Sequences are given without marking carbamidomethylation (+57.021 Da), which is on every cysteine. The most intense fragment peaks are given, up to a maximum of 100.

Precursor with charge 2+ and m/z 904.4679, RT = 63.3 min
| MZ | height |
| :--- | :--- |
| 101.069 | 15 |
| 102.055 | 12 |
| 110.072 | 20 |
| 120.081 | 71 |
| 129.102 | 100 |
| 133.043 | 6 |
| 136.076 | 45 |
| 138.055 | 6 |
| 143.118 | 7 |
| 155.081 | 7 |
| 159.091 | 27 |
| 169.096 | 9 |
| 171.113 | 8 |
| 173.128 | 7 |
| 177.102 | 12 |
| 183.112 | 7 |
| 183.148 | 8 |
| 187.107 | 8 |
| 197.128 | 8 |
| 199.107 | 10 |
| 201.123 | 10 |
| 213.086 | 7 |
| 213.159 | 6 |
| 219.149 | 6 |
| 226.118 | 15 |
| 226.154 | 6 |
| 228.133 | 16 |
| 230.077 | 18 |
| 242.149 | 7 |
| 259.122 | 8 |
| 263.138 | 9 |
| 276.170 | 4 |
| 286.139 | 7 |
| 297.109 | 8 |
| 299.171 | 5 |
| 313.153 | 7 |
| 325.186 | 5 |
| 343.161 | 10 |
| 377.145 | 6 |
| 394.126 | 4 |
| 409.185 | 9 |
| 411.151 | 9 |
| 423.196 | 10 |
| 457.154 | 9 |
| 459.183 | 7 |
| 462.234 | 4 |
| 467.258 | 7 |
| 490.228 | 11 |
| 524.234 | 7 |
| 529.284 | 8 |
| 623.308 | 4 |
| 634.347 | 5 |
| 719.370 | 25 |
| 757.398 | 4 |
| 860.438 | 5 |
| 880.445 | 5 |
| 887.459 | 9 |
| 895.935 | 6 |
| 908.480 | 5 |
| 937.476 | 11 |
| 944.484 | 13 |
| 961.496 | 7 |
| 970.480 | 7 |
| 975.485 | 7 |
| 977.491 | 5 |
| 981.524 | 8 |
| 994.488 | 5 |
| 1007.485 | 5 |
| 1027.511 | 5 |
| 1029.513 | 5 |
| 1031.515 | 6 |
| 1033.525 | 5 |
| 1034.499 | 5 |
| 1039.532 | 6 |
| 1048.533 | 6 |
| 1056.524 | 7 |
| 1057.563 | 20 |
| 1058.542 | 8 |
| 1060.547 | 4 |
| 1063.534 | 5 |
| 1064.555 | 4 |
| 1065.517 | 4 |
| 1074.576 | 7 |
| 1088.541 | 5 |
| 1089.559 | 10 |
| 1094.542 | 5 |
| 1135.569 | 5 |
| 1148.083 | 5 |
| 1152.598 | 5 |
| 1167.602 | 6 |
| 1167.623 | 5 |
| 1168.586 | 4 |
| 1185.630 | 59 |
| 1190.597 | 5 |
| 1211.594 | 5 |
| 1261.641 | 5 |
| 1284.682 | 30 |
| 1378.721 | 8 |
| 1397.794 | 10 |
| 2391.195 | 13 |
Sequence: GFGDLKTPAGLQVLNDY (0.99)
Modifications: none
Theoretical neutral mass: 1806.9152 Da
Precursor error: +3.3 ppm
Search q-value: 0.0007
Neutral mass: 1806.921 Da
Fragment annotation: imm F at 120.081, b12 at 1185.630, imm Y at 136.076, b13 at 1284.682, b7 at 719.370, b11 at 1057.563, imm Q at 101.069, internal PAG at 226.118, b10 at 944.484, a2 at 177.102, b5 at 490.228, internal LND at 343.161, y10 at 1089.559, b14 at 1397.794, b9 at 887.459, y3 at 411.151, b11++ at 529.284, y2 at 297.109, internal GDL at 286.139, internal AGL at 242.149, y9-NH3 at 975.485, internal PAGLQ at 467.258, y4 at 524.234, precursor-NH3++ at 895.935, b4 at 377.145, y11 at 1190.597, b12-H2O at 1167.623, internal GLQ at 299.171, b13-NH3++ at 634.347, a5 at 462.234, y5 at 623.308, y3-NH3 at 394.126, b12-NH3 at 1168.586

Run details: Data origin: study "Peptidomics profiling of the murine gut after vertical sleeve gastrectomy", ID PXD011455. Sample origin: Mus musculus. Recorded for this sample: extract: 80% acetonitrile supernatant, HLB solid phase extraction, reduced and alkylated peptides. No protease was used to prepare these peptides. Tandem mass spectra were obtained on Q Exactive.